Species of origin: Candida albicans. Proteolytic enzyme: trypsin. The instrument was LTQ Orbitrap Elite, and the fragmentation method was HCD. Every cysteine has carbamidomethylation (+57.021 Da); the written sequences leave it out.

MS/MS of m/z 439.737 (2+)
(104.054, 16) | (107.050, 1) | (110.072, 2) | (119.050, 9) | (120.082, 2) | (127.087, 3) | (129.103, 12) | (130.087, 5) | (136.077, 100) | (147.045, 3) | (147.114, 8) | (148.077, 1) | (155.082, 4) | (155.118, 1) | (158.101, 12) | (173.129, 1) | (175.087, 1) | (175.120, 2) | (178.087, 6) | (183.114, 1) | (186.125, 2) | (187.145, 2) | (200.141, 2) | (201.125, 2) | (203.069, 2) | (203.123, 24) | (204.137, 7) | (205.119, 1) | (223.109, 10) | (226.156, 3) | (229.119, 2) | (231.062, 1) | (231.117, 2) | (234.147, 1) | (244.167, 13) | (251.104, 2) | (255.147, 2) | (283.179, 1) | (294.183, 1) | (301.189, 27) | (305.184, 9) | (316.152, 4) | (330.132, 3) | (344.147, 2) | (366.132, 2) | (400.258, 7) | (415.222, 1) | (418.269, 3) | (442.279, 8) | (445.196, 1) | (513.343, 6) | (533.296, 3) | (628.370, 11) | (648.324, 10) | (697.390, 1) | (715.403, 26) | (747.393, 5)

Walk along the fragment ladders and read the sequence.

The precursor ion at m/z 439.737 carries charge 2+, so its neutral mass is 877.459 Da.

The y-ion series, read from the C-terminus, with a start of 19.018 (water plus a proton):
y1 147.114: +128.096 = K
y2 244.167: +97.053 = P
y3 301.189: +57.022 = G
y4 400.258: +99.069 = V
y5 513.343: +113.085 = L/I
y6 628.370: +115.027 = D
y7 715.403: +87.033 = S
Subtract the last y ion from the whole peptide (MH+): 163.06 = Y

b fragments, read from the N-terminus, starting with one proton (1.007):
b2 251.104: +250.097 = maybe S + Y; order not shown
b3 366.132: +115.028 = D

Sequence matched: YSDLVGPK (theoretical mass 877.455 Da). Note that the steps do not separate L from I.

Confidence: 99%
What each peak is:
m/z 147.114: y1
m/z 244.167: y2
m/z 301.189: y3
m/z 400.258: y4
m/z 513.343: y5
m/z 628.370: y6
m/z 715.403: y7
m/z 251.104: b2
m/z 366.132: b3
m/z 129.103: y1-H2O
m/z 130.087: y1-NH3
m/z 226.156: y2-H2O
m/z 283.179: y3-H2O
m/z 697.390: y7-H2O
m/z 223.109: a2
m/z 127.087: internal GP-CO
m/z 155.082: internal GP
m/z 201.125: internal DL-CO
m/z 203.069: internal SD
m/z 229.119: internal DL
m/z 316.152: internal SDL
m/z 415.222: internal SDLV
m/z 136.077: imm Y